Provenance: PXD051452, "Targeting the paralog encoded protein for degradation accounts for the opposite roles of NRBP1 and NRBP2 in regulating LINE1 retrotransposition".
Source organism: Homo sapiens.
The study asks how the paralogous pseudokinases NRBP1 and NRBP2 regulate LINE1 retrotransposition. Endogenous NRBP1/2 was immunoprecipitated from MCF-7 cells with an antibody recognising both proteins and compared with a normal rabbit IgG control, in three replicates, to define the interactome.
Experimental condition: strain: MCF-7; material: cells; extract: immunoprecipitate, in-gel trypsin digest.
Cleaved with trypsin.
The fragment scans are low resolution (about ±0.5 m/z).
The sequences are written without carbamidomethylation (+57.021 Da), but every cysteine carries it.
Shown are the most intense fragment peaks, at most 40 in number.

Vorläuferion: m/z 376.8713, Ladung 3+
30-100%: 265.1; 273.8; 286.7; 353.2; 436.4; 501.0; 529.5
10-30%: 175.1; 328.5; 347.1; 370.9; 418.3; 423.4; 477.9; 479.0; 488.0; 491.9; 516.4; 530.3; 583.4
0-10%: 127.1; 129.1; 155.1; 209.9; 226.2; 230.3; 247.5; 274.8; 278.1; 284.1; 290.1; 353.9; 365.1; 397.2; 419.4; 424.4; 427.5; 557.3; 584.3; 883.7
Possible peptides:
* [+26.0157]-AGELADKKDR	0.80
Observed mass: 1127.592 Da
Annotation:
y4^2+: 273.8
prec-H2O^3+: 370.9
y8^2+: 488.0
b9^2+: 477.9
y7^2+: 423.4
b6: 583.4
y3: 418.3
b7-H2O^2+: 347.1
y1: 175.1
y9^2+: 516.4
b3: 284.1
b4: 397.2
y2: 290.1
b2: 155.1
b6 isotope: 584.3
y3 isotope: 419.4
y3^2+: 209.9
a2: 127.1